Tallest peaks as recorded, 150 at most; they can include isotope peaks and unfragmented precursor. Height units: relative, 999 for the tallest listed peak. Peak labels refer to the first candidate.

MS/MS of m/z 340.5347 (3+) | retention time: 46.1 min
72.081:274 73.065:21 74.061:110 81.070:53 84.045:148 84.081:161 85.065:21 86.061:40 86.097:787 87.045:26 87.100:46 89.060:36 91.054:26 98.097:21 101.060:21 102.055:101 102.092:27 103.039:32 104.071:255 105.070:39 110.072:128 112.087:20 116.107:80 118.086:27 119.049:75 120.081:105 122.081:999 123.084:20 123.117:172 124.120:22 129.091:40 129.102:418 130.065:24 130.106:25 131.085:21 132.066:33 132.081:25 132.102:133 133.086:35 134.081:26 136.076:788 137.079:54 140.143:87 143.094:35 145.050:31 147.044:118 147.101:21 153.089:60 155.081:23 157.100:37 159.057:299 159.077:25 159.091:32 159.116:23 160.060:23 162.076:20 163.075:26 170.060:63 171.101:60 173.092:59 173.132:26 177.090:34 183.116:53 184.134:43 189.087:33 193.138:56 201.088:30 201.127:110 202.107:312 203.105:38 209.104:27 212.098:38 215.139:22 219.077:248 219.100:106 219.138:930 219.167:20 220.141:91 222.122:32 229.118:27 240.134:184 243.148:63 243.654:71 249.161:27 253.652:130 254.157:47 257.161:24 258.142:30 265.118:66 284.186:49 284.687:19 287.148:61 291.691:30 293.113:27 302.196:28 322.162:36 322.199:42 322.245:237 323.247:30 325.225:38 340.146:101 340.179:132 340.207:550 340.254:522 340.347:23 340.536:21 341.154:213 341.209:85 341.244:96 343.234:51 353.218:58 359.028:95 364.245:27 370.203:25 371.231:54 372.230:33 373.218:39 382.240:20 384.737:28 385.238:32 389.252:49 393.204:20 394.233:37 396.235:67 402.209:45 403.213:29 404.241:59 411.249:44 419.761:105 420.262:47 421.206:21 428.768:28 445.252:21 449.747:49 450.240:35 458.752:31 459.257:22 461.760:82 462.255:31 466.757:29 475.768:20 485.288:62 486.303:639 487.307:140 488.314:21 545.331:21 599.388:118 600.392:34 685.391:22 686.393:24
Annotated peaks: y1 132.10, y3 389.25, y4 486.30, y4(2+) 243.65, y5 599.39, y6(2+) 364.25, y7(2+) 428.77, b2 293.11, b3 421.21, y2-18 215.14, y7-18(2+) 419.76, a2 265.12, precursor(3+) 340.54, int. EKI-18 353.22, int. EKI 371.23, immonium T 74.06, immonium E-18 84.05, immonium K-17 84.08, immonium L/I 86.10, immonium E 102.06, immonium R-17 112.09, immonium Y 136.08, immonium L/I 13C 87.10, immonium Y 13C 137.08, y7-18(2+) 13C 420.26, y4 13C 487.31, y4 13C2 488.31, y5 13C 600.39
Match: YEKIPRTL
Posterior probability: 99%
Not ruled out: none found
Modifications: none; Chemical formula: C47H78N12O13; Calculated monoisotopic mass: 1018.5811 Da; Backbone bonds with an ion: 6 of 7; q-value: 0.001; From protein: Nucleolar complex protein 3 homolog (NOC3L, Q8WTT2); Taxon: Homo sapiens; Stretches of unproven order: R6-T7

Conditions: The biological material was derived from Homo sapiens. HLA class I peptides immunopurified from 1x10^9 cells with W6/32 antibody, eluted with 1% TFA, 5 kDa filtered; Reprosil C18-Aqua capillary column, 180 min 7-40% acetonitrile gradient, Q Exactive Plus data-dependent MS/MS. Sample conditions: strain: HMy2.C1R transfected with HLA-B*40:02; material: B lymphoblastoid cells; extract: HLA class I-bound peptides (W6/32 immunoaffinity, acid elution). No enzymatic digestion preceded the measurement of these peptides. Fragmentation = HCD.